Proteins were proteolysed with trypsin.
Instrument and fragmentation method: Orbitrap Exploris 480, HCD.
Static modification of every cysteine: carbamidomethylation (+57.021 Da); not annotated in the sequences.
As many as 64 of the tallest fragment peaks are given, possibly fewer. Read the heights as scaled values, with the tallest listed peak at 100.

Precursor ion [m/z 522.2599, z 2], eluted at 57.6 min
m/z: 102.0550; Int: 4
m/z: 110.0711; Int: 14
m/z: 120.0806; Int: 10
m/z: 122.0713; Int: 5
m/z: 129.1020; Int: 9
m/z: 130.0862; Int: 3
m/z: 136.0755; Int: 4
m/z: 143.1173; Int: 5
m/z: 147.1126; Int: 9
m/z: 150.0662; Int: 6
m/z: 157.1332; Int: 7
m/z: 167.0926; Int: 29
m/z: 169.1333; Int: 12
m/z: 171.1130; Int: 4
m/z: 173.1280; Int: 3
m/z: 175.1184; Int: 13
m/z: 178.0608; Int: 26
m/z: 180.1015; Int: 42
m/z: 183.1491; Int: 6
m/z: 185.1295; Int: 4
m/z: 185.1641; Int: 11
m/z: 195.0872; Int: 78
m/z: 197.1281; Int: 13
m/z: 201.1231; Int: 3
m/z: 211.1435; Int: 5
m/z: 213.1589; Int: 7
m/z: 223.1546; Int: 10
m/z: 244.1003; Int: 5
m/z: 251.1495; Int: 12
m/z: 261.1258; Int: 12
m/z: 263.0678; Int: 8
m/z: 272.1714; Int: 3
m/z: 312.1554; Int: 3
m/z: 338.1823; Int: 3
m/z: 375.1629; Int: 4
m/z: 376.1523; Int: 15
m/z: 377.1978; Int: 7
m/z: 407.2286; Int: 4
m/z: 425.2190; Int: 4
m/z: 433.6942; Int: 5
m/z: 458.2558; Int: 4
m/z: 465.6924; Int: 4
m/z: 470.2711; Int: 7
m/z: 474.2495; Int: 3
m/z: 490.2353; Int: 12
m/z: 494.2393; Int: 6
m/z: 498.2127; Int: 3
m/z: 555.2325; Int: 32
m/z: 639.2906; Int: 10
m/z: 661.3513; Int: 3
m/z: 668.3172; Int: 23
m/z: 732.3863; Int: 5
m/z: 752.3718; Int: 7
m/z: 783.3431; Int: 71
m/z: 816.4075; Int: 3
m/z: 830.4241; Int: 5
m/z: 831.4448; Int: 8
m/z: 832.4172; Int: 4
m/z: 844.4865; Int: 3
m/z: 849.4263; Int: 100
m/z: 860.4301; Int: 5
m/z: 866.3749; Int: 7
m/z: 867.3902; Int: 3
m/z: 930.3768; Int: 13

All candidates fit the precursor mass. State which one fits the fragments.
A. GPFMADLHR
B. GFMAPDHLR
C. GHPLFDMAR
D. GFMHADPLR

GHPLFDMAR, choice C.

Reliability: very high
Assigned peaks:
y1 175.12
y3 377.20
y5 639.29
y6 752.37
y7 849.43
y7(2+) 425.22
b2 195.09
a2 167.09
imm(H) 110.07
imm(F) 120.08
Probably co-isolated: LM[+15.9949]DIGCYR (2+), giving b2 261.13, y2 338.18, b3 376.15, y3 498.21, y4 555.23, y5 668.32, y6 783.34, y7 930.38